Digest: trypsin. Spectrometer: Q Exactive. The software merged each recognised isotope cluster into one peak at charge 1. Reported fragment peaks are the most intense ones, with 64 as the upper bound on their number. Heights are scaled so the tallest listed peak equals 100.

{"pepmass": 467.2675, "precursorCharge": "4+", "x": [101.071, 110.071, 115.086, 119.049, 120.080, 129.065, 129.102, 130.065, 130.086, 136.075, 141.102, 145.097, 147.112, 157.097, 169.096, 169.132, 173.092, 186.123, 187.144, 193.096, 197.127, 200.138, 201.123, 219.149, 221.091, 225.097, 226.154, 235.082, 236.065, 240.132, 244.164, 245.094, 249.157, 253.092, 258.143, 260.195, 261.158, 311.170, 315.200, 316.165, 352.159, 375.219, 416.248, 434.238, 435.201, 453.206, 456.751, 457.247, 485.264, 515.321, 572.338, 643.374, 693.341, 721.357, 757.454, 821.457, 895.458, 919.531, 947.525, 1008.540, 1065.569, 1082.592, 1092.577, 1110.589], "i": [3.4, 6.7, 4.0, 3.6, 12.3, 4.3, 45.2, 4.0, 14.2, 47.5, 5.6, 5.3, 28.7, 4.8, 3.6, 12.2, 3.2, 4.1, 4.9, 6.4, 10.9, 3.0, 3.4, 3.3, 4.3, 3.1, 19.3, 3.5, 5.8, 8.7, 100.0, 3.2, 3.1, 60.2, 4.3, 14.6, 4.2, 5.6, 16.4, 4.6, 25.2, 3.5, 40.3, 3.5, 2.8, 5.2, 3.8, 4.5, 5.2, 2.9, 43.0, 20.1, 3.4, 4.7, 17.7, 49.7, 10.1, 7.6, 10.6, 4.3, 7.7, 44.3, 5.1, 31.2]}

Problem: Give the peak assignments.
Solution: internal-AG-CO (101.071), immonium H (110.071), internal-AG (129.065), y1-H2O (129.102), y1-NH3 (130.086), immonium Y (136.075), internal-AP-CO (141.102), internal-TA-CO (145.097), y1 (147.112), internal-GV (157.097), internal-AP (169.096), internal-PV-CO (169.132), internal-TA (173.092), internal-GY-CO (193.096), internal-PV (197.127), internal-VT (201.123), internal-GY (221.091), a2 (225.097), y2-H2O (226.154), b2-H2O (235.082), internal-GVT-H2O (240.132), y2 (244.164), y5-H2O 2+ (249.157), b2 (253.092), internal-GVT (258.143), y3 (315.200), b3 (352.159), y4 (416.248), b4-H2O (435.201), b4 (453.206), y5 (515.321), y6 (572.338), y7 (643.374), a9 (919.531), b9 (947.525), a10 (1082.592), b10-H2O (1092.577), b10 (1110.589)

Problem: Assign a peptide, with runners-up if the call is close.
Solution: DHVTKPVIGYIAGVTAPK - near certain, 99%

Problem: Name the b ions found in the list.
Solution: b2, b3, b4, b9 and b10.